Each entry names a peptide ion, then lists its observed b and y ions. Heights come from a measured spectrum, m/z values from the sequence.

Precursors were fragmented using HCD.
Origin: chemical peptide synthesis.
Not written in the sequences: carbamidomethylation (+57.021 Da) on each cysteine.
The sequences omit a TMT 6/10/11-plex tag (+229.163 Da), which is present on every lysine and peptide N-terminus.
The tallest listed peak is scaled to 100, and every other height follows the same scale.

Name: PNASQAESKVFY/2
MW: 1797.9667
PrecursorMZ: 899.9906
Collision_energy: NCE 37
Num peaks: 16
441.266 39 b2
512.303 47 b3
599.335 44 b4
686.385 100 b9(2+)
727.394 62 b5
735.919 51 b10(2+)
785.476 26 y4
798.431 48 b6
809.454 24 b11(2+)
872.508 70 y5
927.473 76 b7
1001.551 27 y6
1014.505 20 b8
1072.588 30 y7
1200.646 19 y8
1287.678 35 y9

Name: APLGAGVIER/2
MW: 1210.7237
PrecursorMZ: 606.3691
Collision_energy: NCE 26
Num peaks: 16
175.119 32 y1
301.207 84 b1
304.162 2 y2
456.269 6 y9(2+)
511.344 5 b3
568.366 2 b4
573.336 3 y5
639.403 5 b5
644.373 2 y6
696.424 10 b6
701.394 7 y7
795.493 20 b7
814.478 2 y8
908.577 9 b8
911.531 100 y9
1037.619 23 b9

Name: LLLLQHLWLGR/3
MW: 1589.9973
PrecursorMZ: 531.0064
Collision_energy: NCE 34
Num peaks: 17
175.119 13 y1
232.140 11 y2
343.254 8 b1
345.224 24 y3
391.227 47 y6(2+)
456.338 36 b2
474.316 62 b6(2+)
530.858 21 b7(2+)
569.422 90 b3
623.897 8 b8(2+)
624.882 3 y10(2+)
644.388 100 y5
682.506 69 b4
708.950 4 b10(2+)
781.447 58 y6
810.565 99 b5
909.505 17 y7

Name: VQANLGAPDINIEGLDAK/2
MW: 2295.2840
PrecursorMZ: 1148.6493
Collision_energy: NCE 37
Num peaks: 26
329.239 37 b1
376.276 27 y1
447.313 100 y2
457.297 45 b2
528.334 24 b3
562.340 20 y3
642.377 54 b4
675.424 7 y4
707.393 2 y11(2+)
732.445 37 y5
755.461 28 b5
812.483 49 b6
861.488 18 y6
883.520 53 b7
974.572 8 y7
1088.615 12 y8
1095.600 15 b9
1201.699 12 y9
1208.684 4 b10
1322.727 5 b11
1413.779 17 y11
1435.811 2 b12
1484.816 2 y12
1541.837 4 y13
1564.853 1 b13
1654.921 1 y14

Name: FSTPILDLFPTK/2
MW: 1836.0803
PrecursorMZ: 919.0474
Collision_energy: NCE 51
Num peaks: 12
376.276 42 y1
377.239 100 b1
464.271 94 b2
475.281 1 y6(2+)
477.323 19 y2
565.318 59 b3
574.376 37 y3
662.371 2 b4
721.445 5 y4
775.455 12 b5
888.539 2 b6
1003.566 8 b7

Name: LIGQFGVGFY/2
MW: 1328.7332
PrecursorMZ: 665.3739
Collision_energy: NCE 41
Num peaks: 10
182.081 20 y1
329.150 5 y2
343.254 36 b1
456.338 32 b2
513.360 29 b3
641.418 100 b4
788.487 30 b5
845.508 83 b6
944.577 12 b7
1001.598 13 b8

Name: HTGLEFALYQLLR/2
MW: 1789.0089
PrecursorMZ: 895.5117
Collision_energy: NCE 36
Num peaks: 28
175.119 80 y1
288.203 12 y2
367.229 100 b1
401.287 7 y3
457.750 32 b6(2+)
468.277 32 b2
493.269 69 b7(2+)
525.298 25 b3
529.346 8 y4
549.811 29 b8(2+)
631.343 7 b9(2+)
638.382 22 b4
692.409 12 y5
695.372 8 b10(2+)
751.914 2 b11(2+)
767.425 31 b5
805.493 14 y6
876.530 14 y7
914.493 19 b6
985.530 27 b7
1023.599 24 y8
1098.615 19 b8
1152.641 10 y9
1261.678 5 b9
1265.725 3 y10
1322.747 25 y11
1389.736 3 b10
1423.794 31 y12

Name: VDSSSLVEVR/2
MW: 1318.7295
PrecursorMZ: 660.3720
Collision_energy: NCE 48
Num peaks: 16
175.119 100 y1
274.187 79 y2
329.239 19 b1
403.230 4 y3
444.266 32 b2
502.298 3 y4
531.298 11 b3
615.382 1 y5
618.330 17 b4
702.414 2 y6
705.362 35 b5
789.446 2 y7
818.446 11 b6
876.479 8 y8
917.514 2 b7
991.505 1 y9

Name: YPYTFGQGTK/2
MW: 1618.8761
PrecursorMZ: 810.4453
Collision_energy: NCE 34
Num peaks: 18
376.276 21 y1
393.234 100 b1
477.323 6 y2
490.286 5 b2
534.345 24 y3
614.332 11 y9(2+)
653.350 8 b3
662.403 8 y4
719.425 26 y5
754.397 11 b4
866.493 18 y6
901.466 6 b5
967.541 16 y7
1086.546 5 b7
1130.604 5 y8
1143.567 3 b8
1227.657 60 y9
1244.615 3 b9

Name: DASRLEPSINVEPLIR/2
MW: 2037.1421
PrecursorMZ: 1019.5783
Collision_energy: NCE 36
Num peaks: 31
175.119 60 y1
288.203 5 y2
345.197 14 b1
401.287 3 y3
416.234 6 b2
498.340 100 y4
503.266 3 b3
627.382 4 y5
656.857 21 b10(2+)
659.367 13 b4
706.391 13 b11(2+)
726.451 4 y6
768.449 3 y13(2+)
770.912 41 b12(2+)
772.451 5 b5
811.965 2 y14(2+)
819.438 17 b13(2+)
840.494 5 y7
847.483 100 y15(2+)
875.980 12 b14(2+)
901.494 33 b6
932.523 12 b15(2+)
953.578 3 y8
1085.579 4 b8
1137.663 65 y10
1198.663 5 b9
1266.705 13 y11
1312.706 7 b10
1379.789 13 y12
1411.774 4 b11
1540.817 26 b12

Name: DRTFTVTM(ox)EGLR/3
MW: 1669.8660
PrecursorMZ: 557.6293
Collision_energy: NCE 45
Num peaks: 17
175.119 100 y1
251.153 22 b2(2+)
288.203 3 y2
301.677 9 b3(2+)
375.211 4 b4(2+)
425.735 23 b5(2+)
474.267 23 y4
475.269 19 b6(2+)
501.298 4 b2
525.793 23 b7(2+)
599.310 4 b8(2+)
602.346 3 b3
749.414 3 b4
821.419 2 y7
850.462 7 b5
949.530 5 b6
1050.578 4 b7

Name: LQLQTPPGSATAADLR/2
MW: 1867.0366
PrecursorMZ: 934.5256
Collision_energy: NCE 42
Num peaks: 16
175.119 28 y1
288.203 100 y2
343.254 38 b1
403.230 2 y3
471.313 47 b2
528.278 2 y11(2+)
545.304 2 y5
584.397 15 b3
646.352 1 y6
712.456 15 b4
717.389 1 y7
813.503 6 b5
861.442 2 y9
958.495 3 y10
1055.548 6 y11
1156.596 1 y12

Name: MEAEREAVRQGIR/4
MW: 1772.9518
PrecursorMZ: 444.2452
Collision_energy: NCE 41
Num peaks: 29
175.119 94 y1
288.203 10 y2
310.182 7 y8(3+)
315.196 6 y5(2+)
345.224 46 y3
361.211 63 b1
362.216 21 y9(3+)
364.730 8 y6(2+)
400.248 41 y7(2+)
405.230 2 y10(3+)
423.721 30 b5(2+)
428.909 23 y11(3+)
434.566 11 b9(3+)
464.770 36 y8(2+)
471.923 8 y12(3+)
473.283 45 y4
477.252 5 b10(3+)
488.242 50 b6(2+)
490.253 100 b2
496.259 15 b11(3+)
523.761 47 b7(2+)
542.820 1 y9(2+)
561.290 42 b3
573.295 17 b8(2+)
651.345 7 b9(2+)
690.333 29 b4
743.885 2 b11(2+)
1046.514 2 b7
1145.582 2 b8